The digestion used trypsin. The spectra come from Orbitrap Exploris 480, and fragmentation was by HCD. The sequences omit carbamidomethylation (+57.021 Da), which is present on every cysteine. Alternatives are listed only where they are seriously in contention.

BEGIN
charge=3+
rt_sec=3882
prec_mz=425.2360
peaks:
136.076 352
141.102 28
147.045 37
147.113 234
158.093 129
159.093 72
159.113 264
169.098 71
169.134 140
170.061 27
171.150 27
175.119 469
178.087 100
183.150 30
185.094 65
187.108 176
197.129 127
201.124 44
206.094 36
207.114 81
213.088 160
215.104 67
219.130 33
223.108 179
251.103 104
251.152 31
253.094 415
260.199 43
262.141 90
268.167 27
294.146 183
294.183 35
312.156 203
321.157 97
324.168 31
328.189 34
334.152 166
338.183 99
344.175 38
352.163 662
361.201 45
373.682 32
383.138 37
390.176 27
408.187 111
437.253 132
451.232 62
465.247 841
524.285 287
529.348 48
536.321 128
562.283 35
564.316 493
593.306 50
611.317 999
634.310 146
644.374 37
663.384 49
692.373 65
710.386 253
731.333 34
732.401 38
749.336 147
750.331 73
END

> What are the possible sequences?
1. HDVIVVSVSYR (98%)

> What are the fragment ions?
611.317 y5, 465.247 b4, 352.163 b3, 564.316 b5, 175.119 y1, 253.094 b2, 136.076 immonium Y, 524.285 y4, 159.113 int(VS-CO), 710.386 y6, 223.108 int(SY-CO), 187.108 int(VS), 334.152 b3-H2O, 437.253 a4, 158.093 y1-NH3, 536.321 a5, 408.187 y3-NH3, 251.103 int(SY), 338.183 y2, 321.157 y2-NH3, 169.098 int(VS-H2O), 215.104 int(DV), 692.373 y6-H2O, 593.306 y5-H2O, 663.384 b6, 732.401 b7-H2O, 328.189 int(DVI), 324.168 a3

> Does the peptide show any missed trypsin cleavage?
Missed cleavages: none.

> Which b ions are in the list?
b2, b3, b4, b5 and b6.

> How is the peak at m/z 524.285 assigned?
The peak at m/z 524.285 is the ion y4, which here means the last 4 residues (VSYR), charge 1+.